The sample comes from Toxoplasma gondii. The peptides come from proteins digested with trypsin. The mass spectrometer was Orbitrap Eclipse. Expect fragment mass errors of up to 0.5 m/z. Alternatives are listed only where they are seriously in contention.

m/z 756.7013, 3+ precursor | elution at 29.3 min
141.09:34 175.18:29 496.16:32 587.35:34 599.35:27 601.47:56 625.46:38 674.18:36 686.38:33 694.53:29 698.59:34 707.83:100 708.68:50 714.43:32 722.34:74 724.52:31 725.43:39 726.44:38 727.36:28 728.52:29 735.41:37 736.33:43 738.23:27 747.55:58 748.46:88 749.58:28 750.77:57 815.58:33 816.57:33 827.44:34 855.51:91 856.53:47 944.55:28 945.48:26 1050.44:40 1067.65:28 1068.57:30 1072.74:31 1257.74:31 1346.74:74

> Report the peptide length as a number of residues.
Number of residues: 18.

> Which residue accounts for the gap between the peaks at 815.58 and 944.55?
Spacing 128.97 -> glutamate (E), residue mass 129.04.

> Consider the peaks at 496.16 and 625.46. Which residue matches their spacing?
Observed 129.30, residue mass 129.04, matched to glutamate (E).

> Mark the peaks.
y4 at 587.35 | y5 +V at 686.38 | y6 +E at 815.58 | y7 +E at 944.55 | y8 +Q at 1072.74 | y9(2+) +E at 601.47 | y11(2+) +PD at 707.83 | b4 at 496.16 | b5 +E at 625.46 | b7 +TE at 855.51 | b9 +PD at 1067.65 | precursor-18(3+) at 750.77 | b7 13C at 856.53

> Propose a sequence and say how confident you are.
REPLETEPDEQEEVHFRK
Probability: 99%
Alternatives: none in contention

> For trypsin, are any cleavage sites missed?
The chain stayed uncut after R1 and R17, which makes 2.

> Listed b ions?
b4, b5, b7 and b9.

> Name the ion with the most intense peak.
The ion at m/z 707.83 is y11(2+), corresponding to the last 11 residues (PDEQEEVHFRK), charge 2+.

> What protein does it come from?
Dense granule protein 7 (GRA7, O00933), residues 85 to 102.